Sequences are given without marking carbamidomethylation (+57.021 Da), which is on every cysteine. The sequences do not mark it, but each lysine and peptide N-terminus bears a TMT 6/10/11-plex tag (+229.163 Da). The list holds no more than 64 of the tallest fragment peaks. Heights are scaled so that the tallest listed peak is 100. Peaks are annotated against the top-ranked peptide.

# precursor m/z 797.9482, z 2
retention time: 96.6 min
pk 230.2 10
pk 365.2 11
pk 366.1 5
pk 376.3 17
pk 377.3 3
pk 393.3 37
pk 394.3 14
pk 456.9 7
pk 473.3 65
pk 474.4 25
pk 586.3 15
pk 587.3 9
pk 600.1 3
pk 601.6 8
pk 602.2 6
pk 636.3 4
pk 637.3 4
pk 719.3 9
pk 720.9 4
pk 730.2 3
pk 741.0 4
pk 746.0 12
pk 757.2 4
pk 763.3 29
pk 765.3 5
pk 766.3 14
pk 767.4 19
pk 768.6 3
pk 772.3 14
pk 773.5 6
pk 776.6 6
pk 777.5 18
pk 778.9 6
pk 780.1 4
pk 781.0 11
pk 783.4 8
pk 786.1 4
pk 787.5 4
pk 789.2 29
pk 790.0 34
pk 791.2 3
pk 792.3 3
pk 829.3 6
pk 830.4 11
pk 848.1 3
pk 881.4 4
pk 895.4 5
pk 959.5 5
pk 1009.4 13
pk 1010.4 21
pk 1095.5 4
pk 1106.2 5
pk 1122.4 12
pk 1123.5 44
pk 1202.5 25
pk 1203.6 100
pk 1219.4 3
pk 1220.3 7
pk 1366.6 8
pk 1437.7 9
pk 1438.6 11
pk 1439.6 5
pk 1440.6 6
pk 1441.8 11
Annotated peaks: [(365.2, "a1"), (376.3, "y1"), (377.3, "y1 M+1"), (393.3, "b1"), (394.3, "b1 M+1"), (473.3, "y2"), (474.4, "y2 M+1"), (586.3, "y3"), (637.3, "b3"), (766.3, "b4"), (829.3, "y5"), (1009.4, "b6"), (1122.4, "b7"), (1202.5, "y8"), (1219.4, "b8")]
Best hit: YPFENELPK
Conf.: 99%
Precursor error: +0.6 ppm
Intensity explained: 33%
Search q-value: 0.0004
Protein's organism: Mus musculus
Neutral mass: 1593.882 Da
Order not shown by the fragments: P2-F3, N5-E6

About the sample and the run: In terms of species, the sample is from Mus musculus. Protein digestion was performed with trypsin. Tandem mass spectra were obtained by CID. Fragment masses are of low resolution, good to about 0.5 m/z.